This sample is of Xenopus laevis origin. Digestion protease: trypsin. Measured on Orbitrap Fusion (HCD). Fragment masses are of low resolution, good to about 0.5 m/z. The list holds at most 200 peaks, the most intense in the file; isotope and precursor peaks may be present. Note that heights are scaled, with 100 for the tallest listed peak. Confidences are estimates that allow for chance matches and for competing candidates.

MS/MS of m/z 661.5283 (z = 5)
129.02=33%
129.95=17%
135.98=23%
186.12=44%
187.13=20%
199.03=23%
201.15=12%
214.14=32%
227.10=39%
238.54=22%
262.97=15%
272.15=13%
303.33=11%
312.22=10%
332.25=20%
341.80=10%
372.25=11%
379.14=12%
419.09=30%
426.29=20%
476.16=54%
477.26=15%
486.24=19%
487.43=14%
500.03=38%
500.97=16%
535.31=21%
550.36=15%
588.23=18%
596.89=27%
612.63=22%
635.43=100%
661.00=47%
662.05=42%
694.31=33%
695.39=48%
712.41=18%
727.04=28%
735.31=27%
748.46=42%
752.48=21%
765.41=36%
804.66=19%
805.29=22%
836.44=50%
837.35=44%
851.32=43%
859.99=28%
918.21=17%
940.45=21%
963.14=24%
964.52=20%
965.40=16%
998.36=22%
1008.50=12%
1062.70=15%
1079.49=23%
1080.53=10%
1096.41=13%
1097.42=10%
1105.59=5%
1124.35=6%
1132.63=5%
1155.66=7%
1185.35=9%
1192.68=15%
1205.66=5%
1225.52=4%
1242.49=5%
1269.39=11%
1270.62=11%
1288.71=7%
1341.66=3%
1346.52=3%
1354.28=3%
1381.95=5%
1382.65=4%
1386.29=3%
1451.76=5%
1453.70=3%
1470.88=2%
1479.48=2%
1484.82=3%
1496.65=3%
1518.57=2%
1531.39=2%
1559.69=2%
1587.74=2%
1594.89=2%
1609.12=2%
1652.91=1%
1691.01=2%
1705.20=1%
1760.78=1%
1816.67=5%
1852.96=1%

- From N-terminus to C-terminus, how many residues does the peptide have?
  Number of residues: 30.

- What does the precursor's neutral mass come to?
  Result 3302.605 Da; calc: (m/z − 1.00728) × 5.

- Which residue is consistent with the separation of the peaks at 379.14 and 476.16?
  gap=97.02; residue=proline (P); residue mass=97.05

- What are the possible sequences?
  SQDHFHVFVGDLSPEISTDDIKAAFAPFGR (confident)

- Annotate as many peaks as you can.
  [(199.03, "b2-NH3"), (214.14, "y2-H2O"), (238.54, "y4 2+"), (379.14, "y3"), (419.09, "y8 2+"), (426.29, "b7 2+"), (476.16, "y4"), (477.26, "y4 isotope"), (500.03, "b8 2+"), (596.89, "y11 2+"), (612.63, "y17 3+"), (635.43, "b11 2+"), (694.31, "y6"), (735.31, "b13 2+ or b6-NH3"), (748.46, "y14 2+"), (752.48, "b6"), (765.41, "y7"), (805.29, "y15 2+"), (836.44, "y8"), (851.32, "b7"), (918.21, "y17 2+"), (964.52, "y9"), (965.40, "y9 isotope"), (998.36, "b8"), (1079.49, "b9-H2O"), (1080.53, "b9-H2O isotope"), (1192.68, "y11"), (1225.52, "b22-H2O 2+"), (1269.39, "b11"), (1382.65, "b12"), (1451.76, "b13-H2O")]

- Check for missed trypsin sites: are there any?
  Missed cleavages: 1; C-terminal to K22.

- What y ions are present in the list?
  y3, y4, y6, y7, y8, y9, y11, y14, y15 and y17.

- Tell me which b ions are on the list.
  b6, b7, b8, b11 and b12.